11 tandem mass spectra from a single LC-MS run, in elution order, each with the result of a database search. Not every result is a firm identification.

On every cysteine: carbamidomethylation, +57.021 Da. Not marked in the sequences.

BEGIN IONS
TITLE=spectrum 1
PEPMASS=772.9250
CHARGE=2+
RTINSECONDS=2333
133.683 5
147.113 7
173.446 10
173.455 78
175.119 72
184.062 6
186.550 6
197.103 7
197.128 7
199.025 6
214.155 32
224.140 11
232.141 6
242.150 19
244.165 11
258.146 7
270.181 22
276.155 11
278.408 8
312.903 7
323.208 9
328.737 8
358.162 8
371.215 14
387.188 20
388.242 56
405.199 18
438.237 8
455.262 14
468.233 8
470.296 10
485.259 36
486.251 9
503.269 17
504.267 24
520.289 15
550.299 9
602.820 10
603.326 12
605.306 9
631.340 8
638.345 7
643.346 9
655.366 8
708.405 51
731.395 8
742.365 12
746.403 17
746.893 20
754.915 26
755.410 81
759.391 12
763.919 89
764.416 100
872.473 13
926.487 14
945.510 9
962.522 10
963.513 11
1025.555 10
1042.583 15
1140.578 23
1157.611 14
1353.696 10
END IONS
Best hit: QIVSHGHIAVN(deam)GRR - 0.99
Formula: C65H109N25O19
Explained intensity: 52%
Observed mass: 1543.835 Da
What each peak is: 175.119 [y1]; 214.155 [a2]; 224.140 [b2-H2O]; 242.150 [b2]; 323.208 [b3-H2O]; 371.215 [y3-NH3]; 388.242 [y3]; 485.259 [y4-H2O]; 503.269 [y4]; 602.820 [y11 2+]; 603.326 [y11 2+ iso1]; 605.306 [b6-NH3]; 643.346 [y12-H2O 2+]; 731.395 [a7]; 742.365 [b7-NH3]; 759.391 [b7]; 763.919 [precursor-H2O 2+]; 764.416 [precursor-NH3 2+]; 872.473 [b8]; 926.487 [b9-NH3]; 963.513 [y9-NH3]; 1025.555 [b10-NH3]; 1042.583 [b10]; 1140.578 [b11-NH3]; 1157.611 [b11]; 1353.696 [b13-NH3]

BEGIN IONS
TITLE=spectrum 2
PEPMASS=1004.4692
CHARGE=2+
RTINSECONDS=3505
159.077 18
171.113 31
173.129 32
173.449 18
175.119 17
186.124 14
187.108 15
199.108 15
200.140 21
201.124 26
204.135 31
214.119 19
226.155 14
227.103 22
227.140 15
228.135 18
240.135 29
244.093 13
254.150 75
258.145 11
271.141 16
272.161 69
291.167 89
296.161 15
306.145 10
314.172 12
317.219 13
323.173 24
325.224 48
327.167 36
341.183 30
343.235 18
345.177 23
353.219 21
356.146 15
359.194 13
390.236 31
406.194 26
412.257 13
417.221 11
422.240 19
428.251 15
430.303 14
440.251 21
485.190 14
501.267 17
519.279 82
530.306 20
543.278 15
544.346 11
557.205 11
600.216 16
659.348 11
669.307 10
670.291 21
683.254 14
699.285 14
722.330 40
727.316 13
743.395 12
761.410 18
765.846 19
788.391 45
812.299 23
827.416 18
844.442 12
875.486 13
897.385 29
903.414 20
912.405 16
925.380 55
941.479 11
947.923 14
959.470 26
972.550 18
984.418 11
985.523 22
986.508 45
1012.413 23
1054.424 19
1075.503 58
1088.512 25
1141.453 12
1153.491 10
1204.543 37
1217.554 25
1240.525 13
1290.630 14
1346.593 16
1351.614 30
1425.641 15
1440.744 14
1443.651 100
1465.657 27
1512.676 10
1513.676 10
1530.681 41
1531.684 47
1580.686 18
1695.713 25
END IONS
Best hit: IAKDN(deam)NFEATDEELNQR - 0.99
Formula: C83H130N24O34
Explained intensity: 16%
Observed mass: 2006.924 Da
What each peak is: 175.119 [y1]; 417.221 [y3]; 428.251 [b4]; 530.306 [y4]; 543.278 [b5]; 659.348 [y5]; 788.391 [y6]; 903.414 [y7]; 912.405 [y15 2+]; 947.923 [y16 2+]; 1075.503 [y9]; 1204.543 [y10]; 1351.614 [y11]; 1465.657 [y12]; 1580.686 [y13]; 1695.713 [y14]

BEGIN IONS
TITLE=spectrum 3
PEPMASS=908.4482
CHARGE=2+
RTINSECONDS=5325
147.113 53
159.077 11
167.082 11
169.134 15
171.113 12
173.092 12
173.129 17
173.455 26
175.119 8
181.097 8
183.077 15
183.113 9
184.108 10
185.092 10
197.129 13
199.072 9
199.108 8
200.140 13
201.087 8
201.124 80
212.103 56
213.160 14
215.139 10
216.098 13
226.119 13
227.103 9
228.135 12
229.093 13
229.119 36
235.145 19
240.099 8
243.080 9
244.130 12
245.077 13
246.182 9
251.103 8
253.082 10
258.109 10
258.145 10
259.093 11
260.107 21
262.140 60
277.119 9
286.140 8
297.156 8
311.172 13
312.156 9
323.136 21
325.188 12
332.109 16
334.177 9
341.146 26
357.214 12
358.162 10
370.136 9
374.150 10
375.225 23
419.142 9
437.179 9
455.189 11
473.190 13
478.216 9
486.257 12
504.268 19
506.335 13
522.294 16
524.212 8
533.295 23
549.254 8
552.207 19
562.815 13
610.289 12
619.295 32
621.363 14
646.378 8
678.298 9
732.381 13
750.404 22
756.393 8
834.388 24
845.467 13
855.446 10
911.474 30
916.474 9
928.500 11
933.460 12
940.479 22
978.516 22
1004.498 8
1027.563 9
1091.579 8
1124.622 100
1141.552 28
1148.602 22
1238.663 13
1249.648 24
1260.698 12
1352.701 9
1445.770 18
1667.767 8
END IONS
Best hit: VYSPN(deam)INSPSAYFEVK - 0.45; or VYSPNINSPSAYFEVK with an M+1 precursor - 0.35
The extra dalton could be deamidation or an isotope peak.
Observed mass: 1814.882 Da
What each peak is, assuming the first: 147.113 [y1]; 235.145 [a2]; 246.182 [y2]; 357.214 [y3-H2O]; 375.225 [y3]; 522.294 [y4]; 756.393 [y6]; 940.479 [y8]; 1141.552 [y10]

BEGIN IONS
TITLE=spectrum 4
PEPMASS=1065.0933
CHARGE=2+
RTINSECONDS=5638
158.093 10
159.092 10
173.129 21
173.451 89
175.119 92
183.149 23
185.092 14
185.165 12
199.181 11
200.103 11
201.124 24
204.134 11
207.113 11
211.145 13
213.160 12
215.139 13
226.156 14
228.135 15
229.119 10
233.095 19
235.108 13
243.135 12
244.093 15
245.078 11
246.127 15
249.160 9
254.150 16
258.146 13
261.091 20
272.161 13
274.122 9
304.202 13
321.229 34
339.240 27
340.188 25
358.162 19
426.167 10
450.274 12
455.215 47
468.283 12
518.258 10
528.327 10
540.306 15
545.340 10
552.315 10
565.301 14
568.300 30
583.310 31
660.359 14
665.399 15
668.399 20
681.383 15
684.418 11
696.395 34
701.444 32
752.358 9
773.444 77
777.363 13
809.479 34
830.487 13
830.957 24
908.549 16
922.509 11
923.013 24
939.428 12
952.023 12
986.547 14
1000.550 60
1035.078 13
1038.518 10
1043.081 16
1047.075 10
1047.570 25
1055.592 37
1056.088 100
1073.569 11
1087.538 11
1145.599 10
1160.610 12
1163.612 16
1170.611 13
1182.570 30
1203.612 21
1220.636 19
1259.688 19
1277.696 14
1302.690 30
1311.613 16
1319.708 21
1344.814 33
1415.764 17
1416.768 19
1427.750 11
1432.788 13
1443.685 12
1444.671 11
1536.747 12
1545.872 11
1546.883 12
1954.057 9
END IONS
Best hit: KPLEDIIVFNEEGVTIRR with an M+1 precursor - 0.99
Formula: C95H158N26O29
Explained intensity: 63%
Observed mass: 2128.172 Da (M+1 peak)
What each peak is: 158.093 [y1-NH3]; 173.129 [int. VT-CO]; 175.119 [y1]; 183.149 [int. PL-CO]; 185.165 [int. IV-CO]; 201.124 [int. VT]; 211.145 [int. PL]; 213.160 [int. IV]; 215.139 [int. TI]; 226.156 [b2]; 229.119 [int. DI]; 243.135 [int. LE]; 244.093 [int. NE]; 245.078 [int. ED]; 258.146 [int. GVT]; 321.229 [b3-H2O]; 339.240 [b3]; 340.188 [int. PLE]; 358.162 [int. LED]; 450.274 [b4-H2O]; 455.215 [int. PLED]; 468.283 [b4]; 528.327 [y4-NH3]; 565.301 [b5-H2O]; 568.300 [int. PLEDI]; 583.310 [b5]; 660.359 [y11 2+]; 668.399 [a6]; 681.383 [int. PLEDII]; 684.418 [y6-NH3]; 696.395 [b6]; 701.444 [y6]; 773.444 [y13 2+]; 809.479 [b7]; 830.487 [y7]; 830.957 [y14 2+]; 908.549 [b8]; 952.023 [y16 2+]; 1000.550 [y17 2+]; 1055.592 [precursor-H2O 2+]; 1056.088 [precursor-NH3 2+]; 1073.569 [y9]; 1203.612 [y10-NH3]; 1220.636 [y10]; 1302.690 [y11-NH3]; 1319.708 [y11]; 1415.764 [y12-NH3]; 1416.768 [y12-NH3 iso1]; 1427.750 [b12]; 1432.788 [y12]; 1545.872 [y13]; 1546.883 [y13 iso1]; 1954.057 [b17]

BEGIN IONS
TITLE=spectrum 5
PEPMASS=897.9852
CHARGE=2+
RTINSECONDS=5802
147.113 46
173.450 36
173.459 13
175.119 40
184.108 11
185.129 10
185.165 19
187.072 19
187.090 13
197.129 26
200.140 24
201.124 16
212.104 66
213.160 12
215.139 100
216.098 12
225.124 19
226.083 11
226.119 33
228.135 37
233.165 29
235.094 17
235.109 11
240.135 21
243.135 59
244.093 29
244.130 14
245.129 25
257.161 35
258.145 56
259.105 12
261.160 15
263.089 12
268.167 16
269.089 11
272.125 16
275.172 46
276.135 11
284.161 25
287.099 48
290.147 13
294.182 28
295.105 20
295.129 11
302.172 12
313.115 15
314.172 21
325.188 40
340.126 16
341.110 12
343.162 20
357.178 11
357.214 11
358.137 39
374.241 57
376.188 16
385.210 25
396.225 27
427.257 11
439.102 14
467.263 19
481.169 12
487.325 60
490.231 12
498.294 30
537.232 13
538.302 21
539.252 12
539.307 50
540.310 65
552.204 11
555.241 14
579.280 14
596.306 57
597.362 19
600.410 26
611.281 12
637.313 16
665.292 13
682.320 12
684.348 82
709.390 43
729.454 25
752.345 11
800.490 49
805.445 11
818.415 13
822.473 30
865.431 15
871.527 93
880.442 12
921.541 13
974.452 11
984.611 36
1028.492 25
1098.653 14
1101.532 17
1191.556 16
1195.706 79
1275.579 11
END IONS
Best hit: ELAN(deam)GNPNIAAEILVQK - 0.85
Formula: C78H131N21O27
Explained intensity: 45%
Observed mass: 1793.956 Da
What each peak is: 147.113 [y1]; 215.139 [a2]; 225.124 [b2-H2O]; 243.135 [b2]; 244.093 [int. AN(deam)G]; 257.161 [y2-H2O]; 258.145 [y2-NH3]; 272.125 [int. AAE]; 275.172 [y2]; 287.099 [int. N(deam)GN]; 314.172 [b3]; 325.188 [int. PNI]; 357.178 [int. LAN(deam)G]; 357.214 [y3-NH3]; 358.137 [int. AN(deam)GN]; 374.241 [y3]; 385.210 [int. IAAE]; 396.225 [int. PNIA]; 427.257 [y8-H2O 2+]; 467.263 [int. PNIAA]; 487.325 [y4]; 596.306 [int. PNIAAE]; 600.410 [y5]; 729.454 [y6]; 800.490 [y7]; 871.527 [y8]; 984.611 [y9]; 1098.653 [y10]; 1195.706 [y11]

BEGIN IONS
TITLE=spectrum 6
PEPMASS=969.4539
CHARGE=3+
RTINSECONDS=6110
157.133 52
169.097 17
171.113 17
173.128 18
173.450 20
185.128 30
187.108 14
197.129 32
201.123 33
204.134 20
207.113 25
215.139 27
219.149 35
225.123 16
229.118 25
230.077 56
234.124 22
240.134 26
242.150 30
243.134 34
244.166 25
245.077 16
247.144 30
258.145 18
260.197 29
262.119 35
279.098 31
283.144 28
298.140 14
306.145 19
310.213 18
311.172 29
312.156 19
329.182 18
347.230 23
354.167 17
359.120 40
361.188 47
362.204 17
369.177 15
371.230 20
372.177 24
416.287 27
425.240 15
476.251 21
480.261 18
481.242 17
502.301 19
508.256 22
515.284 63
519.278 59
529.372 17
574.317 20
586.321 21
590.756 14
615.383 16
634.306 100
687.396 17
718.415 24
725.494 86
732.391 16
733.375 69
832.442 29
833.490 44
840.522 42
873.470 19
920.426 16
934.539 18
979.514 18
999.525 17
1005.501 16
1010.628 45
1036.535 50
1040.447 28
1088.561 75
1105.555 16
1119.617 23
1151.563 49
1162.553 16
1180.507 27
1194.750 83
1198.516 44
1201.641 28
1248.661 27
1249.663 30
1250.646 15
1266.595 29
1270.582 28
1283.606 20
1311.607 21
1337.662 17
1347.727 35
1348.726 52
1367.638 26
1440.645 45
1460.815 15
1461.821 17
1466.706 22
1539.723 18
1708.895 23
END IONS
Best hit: YDSAQGRFDGTIEVTDDGFVVN(deam)GDSIK - 0.99
Formula: C125H188N32O48
Explained intensity: 27%
Observed mass: 2905.340 Da
What each peak is: 260.197 [y2]; 279.098 [b2]; 347.230 [y3]; 519.278 [y5]; 590.756 [b11-H2O 2+]; 634.306 [y6]; 733.375 [y7]; 832.442 [y8]; 979.514 [y9]; 1036.535 [y10]; 1040.447 [b9]; 1151.563 [y11]; 1162.553 [y22-H2O 2+]; 1180.507 [b11-H2O]; 1198.516 [b11]; 1266.595 [y12]; 1283.606 [a12]; 1311.607 [b12]; 1367.638 [y13]; 1440.645 [b13]; 1466.706 [y14]; 1539.723 [b14]

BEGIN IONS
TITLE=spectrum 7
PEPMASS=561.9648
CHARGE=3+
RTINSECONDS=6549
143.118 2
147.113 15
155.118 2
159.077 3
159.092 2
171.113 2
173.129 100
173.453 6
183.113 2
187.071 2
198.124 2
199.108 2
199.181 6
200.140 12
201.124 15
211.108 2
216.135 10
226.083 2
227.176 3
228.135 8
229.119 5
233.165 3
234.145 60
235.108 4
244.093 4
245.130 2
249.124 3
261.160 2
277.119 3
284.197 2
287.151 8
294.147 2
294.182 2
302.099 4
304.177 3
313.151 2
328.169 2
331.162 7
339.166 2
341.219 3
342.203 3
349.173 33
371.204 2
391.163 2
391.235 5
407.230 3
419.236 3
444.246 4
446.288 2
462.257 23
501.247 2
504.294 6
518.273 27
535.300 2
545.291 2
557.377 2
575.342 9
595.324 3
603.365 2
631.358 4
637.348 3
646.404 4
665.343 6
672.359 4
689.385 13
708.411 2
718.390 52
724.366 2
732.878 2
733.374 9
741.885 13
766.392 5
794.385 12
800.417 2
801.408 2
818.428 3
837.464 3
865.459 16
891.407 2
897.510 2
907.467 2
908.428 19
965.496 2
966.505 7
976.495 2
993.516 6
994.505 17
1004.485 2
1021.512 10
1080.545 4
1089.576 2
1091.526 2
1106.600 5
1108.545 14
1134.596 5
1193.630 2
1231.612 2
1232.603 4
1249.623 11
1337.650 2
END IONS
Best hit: SLFRVDFENLIDSK with an M+1 precursor - 0.99
Formula: C76H119N19O24
Explained intensity: 74%
Observed mass: 1682.873 Da (M+1 peak)
What each peak is: 147.113 [y1]; 173.129 [a2]; 183.113 [b2-H2O]; 199.181 [int. LI-CO]; 200.140 [int. NL-CO]; 201.124 [b2]; 216.135 [y2-H2O]; 226.083 [int. EN-H2O]; 227.176 [int. LI]; 228.135 [int. NL]; 229.119 [int. ID]; 233.165 [int. LF-CO]; 234.145 [y2]; 244.093 [int. EN]; 249.124 [int. FE-CO]; 261.160 [int. LF]; 277.119 [int. FE]; 304.177 [int. FR]; 331.162 [y3-H2O]; 341.219 [int. NLI]; 342.203 [int. LID]; 349.173 [y3]; 371.204 [int. RVD]; 391.163 [int. FEN]; 444.246 [y4-H2O]; 462.257 [y4]; 504.294 [b4]; 518.273 [int. FRVD]; 575.342 [y5]; 603.365 [b5]; 672.359 [y6-NH3]; 689.385 [y6]; 718.390 [b6]; 732.878 [y12-H2O 2+]; 733.374 [y12-NH3 2+]; 741.885 [y12 2+]; 800.417 [y7-H2O]; 801.408 [y7-NH3]; 818.428 [y7]; 837.464 [a7]; 865.459 [b7]; 965.496 [y8]; 966.505 [a8]; 976.495 [b8-H2O]; 994.505 [b8]; 1080.545 [a9]; 1091.526 [b9-NH3]; 1108.545 [b9]

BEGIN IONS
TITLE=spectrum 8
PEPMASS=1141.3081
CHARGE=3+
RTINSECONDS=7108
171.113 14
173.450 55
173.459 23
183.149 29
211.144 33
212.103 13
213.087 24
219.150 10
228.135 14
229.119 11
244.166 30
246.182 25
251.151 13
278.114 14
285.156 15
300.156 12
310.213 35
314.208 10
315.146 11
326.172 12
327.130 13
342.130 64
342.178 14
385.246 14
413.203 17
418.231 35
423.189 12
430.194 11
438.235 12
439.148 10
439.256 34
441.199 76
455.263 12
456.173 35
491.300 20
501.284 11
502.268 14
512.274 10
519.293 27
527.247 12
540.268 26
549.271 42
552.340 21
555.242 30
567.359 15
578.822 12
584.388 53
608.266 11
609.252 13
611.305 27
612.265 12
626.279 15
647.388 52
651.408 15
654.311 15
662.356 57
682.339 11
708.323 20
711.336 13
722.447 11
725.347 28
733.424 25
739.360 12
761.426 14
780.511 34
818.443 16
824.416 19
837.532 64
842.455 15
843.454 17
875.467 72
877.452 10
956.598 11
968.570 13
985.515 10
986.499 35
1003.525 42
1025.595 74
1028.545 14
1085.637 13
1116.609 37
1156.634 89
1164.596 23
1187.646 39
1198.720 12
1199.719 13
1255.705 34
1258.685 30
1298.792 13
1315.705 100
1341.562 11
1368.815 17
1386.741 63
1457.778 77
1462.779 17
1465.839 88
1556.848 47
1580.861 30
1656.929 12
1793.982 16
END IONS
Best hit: KYNLKPLVEIVATGTGGVDPLVMGMGPVPAIRK with an M+1 precursor - 0.99
Formula: C155H262N40O42S2
Explained intensity: 33%
Observed mass: 3420.902 Da (M+1 peak)
What each peak is: 310.213 [int. PLV]; 326.172 [int. DPL]; 385.246 [int. IVAT]; 439.256 [int. PLVE]; 491.300 [a4]; 501.284 [b4-H2O]; 502.268 [b4-NH3]; 519.293 [b4]; 552.340 [int. PLVEI]; 567.359 [y5-NH3]; 578.822 [y11 2+]; 584.388 [y5]; 647.388 [b5]; 651.408 [int. PLVEIV]; 733.424 [y14 2+]; 780.511 [y7]; 837.532 [y8]; 956.598 [b8]; 968.570 [y9]; 1025.595 [y10]; 1085.637 [b9]; 1156.634 [y11]; 1198.720 [b10]; 1199.719 [b10 iso1]; 1255.705 [y12]; 1368.815 [b12]; 1465.839 [y14]; 1580.861 [y15]; 1793.982 [y18]

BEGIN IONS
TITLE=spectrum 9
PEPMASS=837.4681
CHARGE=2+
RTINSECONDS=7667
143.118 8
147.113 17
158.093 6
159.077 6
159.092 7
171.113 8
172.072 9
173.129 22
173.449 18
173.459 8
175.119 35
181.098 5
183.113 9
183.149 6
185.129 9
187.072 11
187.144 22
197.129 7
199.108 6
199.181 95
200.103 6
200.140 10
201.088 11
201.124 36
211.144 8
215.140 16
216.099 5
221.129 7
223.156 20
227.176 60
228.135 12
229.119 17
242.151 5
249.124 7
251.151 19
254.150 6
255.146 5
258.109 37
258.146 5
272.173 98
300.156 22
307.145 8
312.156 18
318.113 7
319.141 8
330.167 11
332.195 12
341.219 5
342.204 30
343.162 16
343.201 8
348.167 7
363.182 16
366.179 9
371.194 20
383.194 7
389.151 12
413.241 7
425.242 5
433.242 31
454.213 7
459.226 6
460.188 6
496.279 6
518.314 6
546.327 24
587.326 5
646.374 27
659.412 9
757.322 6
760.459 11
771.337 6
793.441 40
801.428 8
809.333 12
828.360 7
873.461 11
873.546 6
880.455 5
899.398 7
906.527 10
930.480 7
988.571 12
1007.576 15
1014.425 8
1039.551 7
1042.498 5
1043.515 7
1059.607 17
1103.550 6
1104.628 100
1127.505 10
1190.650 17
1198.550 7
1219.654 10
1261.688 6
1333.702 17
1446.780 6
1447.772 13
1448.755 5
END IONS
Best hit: LIDAAMADLTIITGQK - 0.90
Formula: C73H128N18O24S
Explained intensity: 33%
Observed mass: 1672.922 Da
What each peak is: 147.113 [y1]; 199.181 [a2]; 227.176 [b2]; 258.109 [int. DAA]; 258.146 [y2-NH3]; 300.156 [int. IDA]; 312.156 [int. DLT-H2O]; 318.113 [int. MAD]; 330.167 [int. DLT]; 332.195 [y3]; 342.204 [b3]; 371.194 [int. IDAA]; 389.151 [int. DAAM]; 413.241 [b4]; 433.242 [y4]; 546.327 [y5]; 659.412 [y6]; 760.459 [y7]; 873.546 [y8]; 988.571 [y9]; 1059.607 [y10]; 1190.650 [y11]; 1261.688 [y12]

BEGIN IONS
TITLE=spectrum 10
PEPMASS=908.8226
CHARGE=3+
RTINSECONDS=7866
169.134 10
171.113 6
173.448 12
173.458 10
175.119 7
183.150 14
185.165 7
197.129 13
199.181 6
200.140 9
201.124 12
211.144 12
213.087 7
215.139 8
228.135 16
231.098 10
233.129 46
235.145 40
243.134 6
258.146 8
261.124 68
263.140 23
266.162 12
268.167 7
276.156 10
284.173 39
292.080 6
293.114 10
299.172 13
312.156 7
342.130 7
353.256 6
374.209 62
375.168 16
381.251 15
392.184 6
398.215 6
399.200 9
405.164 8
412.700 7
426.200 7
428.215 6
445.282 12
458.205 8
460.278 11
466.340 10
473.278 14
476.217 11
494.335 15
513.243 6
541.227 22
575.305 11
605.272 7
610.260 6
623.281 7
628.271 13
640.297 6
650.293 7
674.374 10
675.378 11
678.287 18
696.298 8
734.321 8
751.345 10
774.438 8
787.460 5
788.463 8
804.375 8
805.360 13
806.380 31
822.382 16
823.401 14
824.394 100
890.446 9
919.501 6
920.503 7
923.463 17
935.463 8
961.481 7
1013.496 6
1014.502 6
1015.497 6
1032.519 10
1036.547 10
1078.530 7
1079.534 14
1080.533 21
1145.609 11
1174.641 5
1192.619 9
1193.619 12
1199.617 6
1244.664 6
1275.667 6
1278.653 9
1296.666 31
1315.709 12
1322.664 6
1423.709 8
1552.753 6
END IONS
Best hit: LGLPLPYNTFGAAIPYLVPVN(deam)DNHK - 0.85; or LGLPLPYNTFGAAIPYLVPVNDN(deam)HK - 0.15
The site of the modification is ambiguous.
Formula: C129H194N30O35
Explained intensity: 40%
Observed mass: 2723.446 Da
What each peak is, assuming the first: 171.113 [b2]; 266.162 [y2-H2O]; 268.167 [int. GLP]; 284.173 [y2]; 312.156 [int. PVN(deam)]; 353.256 [a4]; 374.209 [int. LPY]; 375.168 [int. PYN]; 381.251 [b4]; 398.215 [y3]; 412.700 [y7 2+]; 466.340 [a5]; 473.278 [int. PYLV]; 476.217 [int. PYNT]; 494.335 [b5]; 513.243 [y4]; 541.227 [int. PVN(deam)DN]; 610.260 [y5-H2O]; 623.281 [int. PYNTF]; 628.271 [y5]; 678.287 [int. PVN(deam)DNH]; 806.380 [y7-H2O]; 824.394 [y7]; 923.463 [y8]; 1036.547 [y9]; 1199.617 [y10]; 1244.664 [b12]; 1278.653 [y11-H2O]; 1296.666 [y11]; 1315.709 [b13]

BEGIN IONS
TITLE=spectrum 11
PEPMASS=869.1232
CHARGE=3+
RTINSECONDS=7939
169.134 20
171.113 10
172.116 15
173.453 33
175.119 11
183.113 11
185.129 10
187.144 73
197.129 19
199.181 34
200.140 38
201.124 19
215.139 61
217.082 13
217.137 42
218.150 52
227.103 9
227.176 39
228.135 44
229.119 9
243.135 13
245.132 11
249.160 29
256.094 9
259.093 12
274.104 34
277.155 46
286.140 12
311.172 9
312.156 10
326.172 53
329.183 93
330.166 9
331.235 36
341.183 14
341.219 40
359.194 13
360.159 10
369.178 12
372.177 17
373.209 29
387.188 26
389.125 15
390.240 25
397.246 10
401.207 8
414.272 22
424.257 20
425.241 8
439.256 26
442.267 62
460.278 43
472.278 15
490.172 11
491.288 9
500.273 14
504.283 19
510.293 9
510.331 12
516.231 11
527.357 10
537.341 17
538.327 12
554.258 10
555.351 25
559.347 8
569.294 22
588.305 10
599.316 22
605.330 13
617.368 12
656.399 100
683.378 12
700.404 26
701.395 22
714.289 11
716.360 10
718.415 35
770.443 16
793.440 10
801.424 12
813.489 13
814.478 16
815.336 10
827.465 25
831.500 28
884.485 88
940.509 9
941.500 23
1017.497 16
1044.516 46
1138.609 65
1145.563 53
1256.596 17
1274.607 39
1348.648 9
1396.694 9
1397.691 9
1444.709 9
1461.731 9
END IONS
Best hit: TLNILYIITDGIETCGGNPVEIAK with an M+1 precursor - 0.99
Formula: C115H190N28O38S
Explained intensity: 76%
Observed mass: 2604.348 Da (M+1 peak)
What each peak is: 171.113 [int. GI]; 185.129 [int. IA]; 187.144 [a2]; 197.129 [b2-H2O]; 199.181 [int. IL-CO]; 200.140 [y2-H2O]; 201.124 [y2-NH3]; 215.139 [b2]; 217.082 [int. TD]; 218.150 [y2]; 227.176 [int. IL]; 228.135 [int. LN]; 229.119 [int. VE]; 243.135 [int. IE]; 249.160 [int. LY-CO]; 256.094 [int. TDG-H2O]; 274.104 [int. TDG]; 277.155 [int. LY]; 286.140 [int. DGI]; 311.172 [b3-H2O]; 312.156 [b3-NH3]; 326.172 [int. PVE]; 329.183 [b3]; 330.166 [int. ITD]; 331.235 [y3]; 341.219 [int. LNI]; 387.188 [int. ITDG]; 389.125 [int. CGGN]; 390.240 [int. ILY]; 401.207 [int. GIET]; 414.272 [a4]; 424.257 [b4-H2O]; 425.241 [b4-NH3]; 439.256 [int. PVEI]; 442.267 [b4]; 460.278 [y4]; 491.288 [int. YIIT]; 504.283 [int. NILY]; 510.293 [int. PVEIA]; 527.357 [a5]; 537.341 [b5-H2O]; 538.327 [b5-NH3]; 555.351 [b5]; 559.347 [y5]; 656.399 [y6]; 700.404 [b6-H2O]; 701.395 [b6-NH3]; 718.415 [b6]; 770.443 [y7]; 813.489 [b7-H2O]; 814.478 [b7-NH3]; 827.465 [y8]; 831.500 [b7]; 884.485 [y9]; 1044.516 [y10]; 1138.609 [y21 2+]; 1145.563 [y11]; 1256.596 [y12-H2O]; 1274.607 [y12]; 1444.709 [y14]

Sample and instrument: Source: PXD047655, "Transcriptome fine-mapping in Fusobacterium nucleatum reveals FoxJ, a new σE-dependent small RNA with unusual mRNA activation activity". Derived from Fusobacterium nucleatum subsp. nucleatum ATCC 23726. Sample details: strain: ATCC 23726; material: cells; genome: NZ_CP028109.1. The proteins underwent trypsin digestion. Run on Orbitrap Fusion, fragmented with HCD.